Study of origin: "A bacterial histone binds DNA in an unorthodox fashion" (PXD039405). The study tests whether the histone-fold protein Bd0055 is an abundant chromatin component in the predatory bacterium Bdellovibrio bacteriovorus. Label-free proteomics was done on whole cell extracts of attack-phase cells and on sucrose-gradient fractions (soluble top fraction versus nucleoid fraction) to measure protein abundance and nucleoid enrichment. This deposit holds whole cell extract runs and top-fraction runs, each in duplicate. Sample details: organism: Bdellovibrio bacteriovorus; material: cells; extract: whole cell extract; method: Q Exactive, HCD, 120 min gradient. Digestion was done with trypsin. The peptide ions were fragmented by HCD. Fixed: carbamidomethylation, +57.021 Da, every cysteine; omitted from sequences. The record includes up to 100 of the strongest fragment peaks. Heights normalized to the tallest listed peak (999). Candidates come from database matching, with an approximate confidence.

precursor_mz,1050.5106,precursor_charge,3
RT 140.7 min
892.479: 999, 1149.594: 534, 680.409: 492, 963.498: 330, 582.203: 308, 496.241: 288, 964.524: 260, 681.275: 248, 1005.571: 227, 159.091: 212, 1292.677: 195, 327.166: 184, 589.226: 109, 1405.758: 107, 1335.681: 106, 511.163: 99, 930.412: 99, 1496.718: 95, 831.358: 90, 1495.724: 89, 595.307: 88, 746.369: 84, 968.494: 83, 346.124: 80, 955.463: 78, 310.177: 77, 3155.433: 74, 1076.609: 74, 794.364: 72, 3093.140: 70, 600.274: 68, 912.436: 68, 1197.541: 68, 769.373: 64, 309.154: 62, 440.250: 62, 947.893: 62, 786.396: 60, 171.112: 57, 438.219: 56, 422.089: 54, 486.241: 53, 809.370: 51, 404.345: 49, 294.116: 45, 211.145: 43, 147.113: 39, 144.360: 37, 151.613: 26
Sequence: SEEWGIEVGDIPTQLCSVWAPSLVGEYK (90%)
Modifications: only the fixed ones; Formula: C142H213N33O46S; Calculated mass: 3148.5063 Da; Precursor mass error: +1.2 ppm; Explained intensity: 49%; Bonds covered: 12 of 27; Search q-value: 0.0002; From protein: Ribosomal RNA small subunit methyltransferase G 3 (rsmG3, Q6MGL7); Residues whose order the peaks leave open: S1-E3, W4-G5, I6-E7, G9-L15, S17-V18, W19-A20, P21-L23, G25-E26
Ions assigned: y1 = 147.113; imm W = 159.091; internal GI = 171.112; internal IP = 211.145; internal PTQ-H2O = 309.154; y2 = 310.177; internal PTQ = 327.166; b3 = 346.124; internal IPTQ = 440.250; y4 = 496.241; b5 = 589.226; y5 = 595.307; b7 = 831.358; y8 = 892.479; b8 = 930.412; y10 = 1149.594; b11-H2O = 1197.541; y12 = 1335.681; y13 = 1495.724; y13+i = 1496.718